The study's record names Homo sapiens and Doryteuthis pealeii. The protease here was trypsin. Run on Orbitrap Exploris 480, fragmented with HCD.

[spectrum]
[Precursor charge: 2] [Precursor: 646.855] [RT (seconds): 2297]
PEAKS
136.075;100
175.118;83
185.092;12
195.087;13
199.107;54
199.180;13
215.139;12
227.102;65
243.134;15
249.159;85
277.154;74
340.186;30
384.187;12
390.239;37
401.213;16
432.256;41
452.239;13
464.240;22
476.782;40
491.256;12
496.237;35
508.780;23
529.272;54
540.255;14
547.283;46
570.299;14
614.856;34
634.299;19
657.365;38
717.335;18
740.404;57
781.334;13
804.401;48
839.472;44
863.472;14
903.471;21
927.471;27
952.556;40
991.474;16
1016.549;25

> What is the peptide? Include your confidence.
YILVM[Oxidation]KGAPER, probability 0.90; alternatively YLLVM[Oxidation]KGAPER, probability 0.05
I/L variants: identical fragment masses.

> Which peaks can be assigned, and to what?
136.075: imm. Y; 175.118: y1; 199.107: internal PE-CO; 227.102: internal PE; 249.159: a2; 277.154: b2; 384.187: y3-NH3; 390.239: b3; 401.213: y3; 452.239: y8²⁺; 476.782: y9-CH4SO²⁺; 508.780: y9²⁺; 529.272: y5; 614.856: precursor-CH4SO²⁺; 657.365: y6; 740.404: y7-CH4SO; 804.401: y7; 839.472: y8-CH4SO; 903.471: y8; 952.556: y9-CH4SO; 1016.549: y9

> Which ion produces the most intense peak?
m/z 136.075 is identified as imm. Y, representing the immonium ion of tyrosine.

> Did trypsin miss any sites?
n = 1; after K6.

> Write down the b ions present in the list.
b2 and b3.

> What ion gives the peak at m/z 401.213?
m/z 401.213 corresponds to y3, i.e. the last 3 residues (PER), charge 1+.